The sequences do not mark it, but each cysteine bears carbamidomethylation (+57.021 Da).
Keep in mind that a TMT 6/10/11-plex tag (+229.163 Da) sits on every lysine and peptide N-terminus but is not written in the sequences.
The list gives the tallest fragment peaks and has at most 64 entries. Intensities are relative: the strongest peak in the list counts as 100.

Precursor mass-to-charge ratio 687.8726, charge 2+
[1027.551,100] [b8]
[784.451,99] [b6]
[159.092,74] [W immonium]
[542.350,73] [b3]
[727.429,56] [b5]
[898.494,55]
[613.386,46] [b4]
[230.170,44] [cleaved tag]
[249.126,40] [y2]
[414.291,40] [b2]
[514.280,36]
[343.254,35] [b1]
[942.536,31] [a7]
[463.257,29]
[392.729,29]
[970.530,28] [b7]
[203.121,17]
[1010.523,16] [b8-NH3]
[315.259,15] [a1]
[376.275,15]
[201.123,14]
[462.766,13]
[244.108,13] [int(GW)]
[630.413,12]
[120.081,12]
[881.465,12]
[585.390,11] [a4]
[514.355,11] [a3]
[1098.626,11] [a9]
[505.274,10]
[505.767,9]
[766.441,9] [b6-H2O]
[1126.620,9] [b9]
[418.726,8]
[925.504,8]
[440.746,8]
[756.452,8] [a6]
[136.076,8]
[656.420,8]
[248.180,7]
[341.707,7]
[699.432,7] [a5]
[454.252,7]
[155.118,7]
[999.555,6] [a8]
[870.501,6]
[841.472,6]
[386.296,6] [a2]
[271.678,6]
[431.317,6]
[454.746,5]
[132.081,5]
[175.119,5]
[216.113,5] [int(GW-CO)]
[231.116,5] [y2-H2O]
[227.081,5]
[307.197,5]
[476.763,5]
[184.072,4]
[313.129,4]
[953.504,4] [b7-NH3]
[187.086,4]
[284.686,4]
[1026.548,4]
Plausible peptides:
* LAQANGWGVMV, probability 99%
Precursor mass error: -1.6 ppm
Protein match: Alpha-enolase (ENO1, P06733)
Protein positions: 359-369
Taxon: Homo sapiens
Measured neutral mass: 1373.731 Da
Order not fixed by the main ion series: M10-V11

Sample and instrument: Species of origin: Homo sapiens. enzyme=trypsin. These are HCD spectra acquired on Q Exactive.